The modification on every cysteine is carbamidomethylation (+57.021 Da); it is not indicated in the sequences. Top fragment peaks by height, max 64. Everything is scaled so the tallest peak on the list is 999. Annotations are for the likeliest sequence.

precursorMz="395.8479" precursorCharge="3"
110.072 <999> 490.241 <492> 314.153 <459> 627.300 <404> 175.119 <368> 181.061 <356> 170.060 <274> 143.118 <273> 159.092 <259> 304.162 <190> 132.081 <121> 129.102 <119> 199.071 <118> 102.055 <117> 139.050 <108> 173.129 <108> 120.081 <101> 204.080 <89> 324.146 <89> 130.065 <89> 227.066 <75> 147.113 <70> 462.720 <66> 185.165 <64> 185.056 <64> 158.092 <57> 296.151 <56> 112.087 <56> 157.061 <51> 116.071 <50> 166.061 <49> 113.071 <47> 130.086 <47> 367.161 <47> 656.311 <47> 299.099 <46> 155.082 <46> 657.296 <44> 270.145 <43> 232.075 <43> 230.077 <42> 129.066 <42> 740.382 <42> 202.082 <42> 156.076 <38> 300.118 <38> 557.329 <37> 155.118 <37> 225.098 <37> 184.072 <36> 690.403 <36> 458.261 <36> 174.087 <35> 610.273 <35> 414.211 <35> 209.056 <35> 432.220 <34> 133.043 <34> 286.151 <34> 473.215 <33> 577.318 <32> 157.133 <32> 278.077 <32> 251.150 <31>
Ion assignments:
| m/z | ion |
|---|---|
| 102.055 | a1 |
| 110.072 | H immonium |
| 112.087 | R-NH3 immonium |
| 158.092 | y1-NH3 |
| 159.092 | W immonium |
| 174.087 | NS-CO internal |
| 175.119 | y1 |
| 184.072 | NS-H2O internal |
| 202.082 | NS internal |
| 227.066 | b2-H2O |
| 230.077 | DN internal |
| 251.150 | IH internal |
| 286.151 | y2-H2O |
| 296.151 | HW-CO internal |
| 304.162 | y2 |
| 314.153 | y4++ |
| 324.146 | HW internal |
| 414.211 | y6++ |
| 462.720 | y7-NH3++ |
| 473.215 | y3-NH3 |
| 490.241 | y3 |
| 610.273 | y4-NH3 |
| 627.300 | y4 |
| 740.382 | y5 |
Ranked matches:
- EDNSIHWER, 99%
Elemental formula: C50H72N16O18
Theoretical neutral mass: 1184.5210 Da
Cleavages seen: 6 of 8
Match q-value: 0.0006
Observed mass: 1184.522 Da

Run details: Sample origin: Rattus norvegicus. Sample conditions: method: nanoLC-MS/MS, data-dependent acquisition, label-free. Proteins were cut into peptides with trypsin.